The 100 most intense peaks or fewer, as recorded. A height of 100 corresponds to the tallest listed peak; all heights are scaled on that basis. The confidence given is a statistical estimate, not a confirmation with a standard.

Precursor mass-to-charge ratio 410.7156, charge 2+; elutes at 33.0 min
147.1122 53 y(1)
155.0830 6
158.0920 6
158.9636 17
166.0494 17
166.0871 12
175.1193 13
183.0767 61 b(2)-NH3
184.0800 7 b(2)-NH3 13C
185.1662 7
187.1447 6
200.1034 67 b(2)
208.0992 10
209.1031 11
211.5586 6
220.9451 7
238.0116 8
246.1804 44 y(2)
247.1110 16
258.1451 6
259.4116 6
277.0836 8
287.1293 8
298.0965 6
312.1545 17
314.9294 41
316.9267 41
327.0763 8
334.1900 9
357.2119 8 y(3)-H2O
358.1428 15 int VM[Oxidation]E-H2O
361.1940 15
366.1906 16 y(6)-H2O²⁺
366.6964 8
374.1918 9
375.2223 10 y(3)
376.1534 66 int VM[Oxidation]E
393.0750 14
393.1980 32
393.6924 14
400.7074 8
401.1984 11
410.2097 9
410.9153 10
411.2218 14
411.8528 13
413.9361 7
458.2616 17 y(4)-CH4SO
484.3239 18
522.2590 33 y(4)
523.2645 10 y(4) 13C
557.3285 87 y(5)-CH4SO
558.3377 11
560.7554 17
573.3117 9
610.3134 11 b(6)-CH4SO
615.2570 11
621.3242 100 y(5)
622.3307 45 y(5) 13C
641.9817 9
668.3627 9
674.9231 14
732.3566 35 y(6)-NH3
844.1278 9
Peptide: AQVM[Oxidation]EVK [very strong]
Modified residues: oxidation on M4; Chemical formula: C34H61N9O12S; Mass error: +0.7 ppm; Intensity explained: 55%; Bonds covered: 5 of 6; Precursor neutral mass: 819.417 Da; Order not fixed by the main ion series: A1-Q2

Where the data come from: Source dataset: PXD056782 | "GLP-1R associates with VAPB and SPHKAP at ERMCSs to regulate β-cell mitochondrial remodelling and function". Sample origin: Rattus norvegicus. Proteolysis: trypsin. Acquisition details: instrument Q Exactive, fragmentation HCD.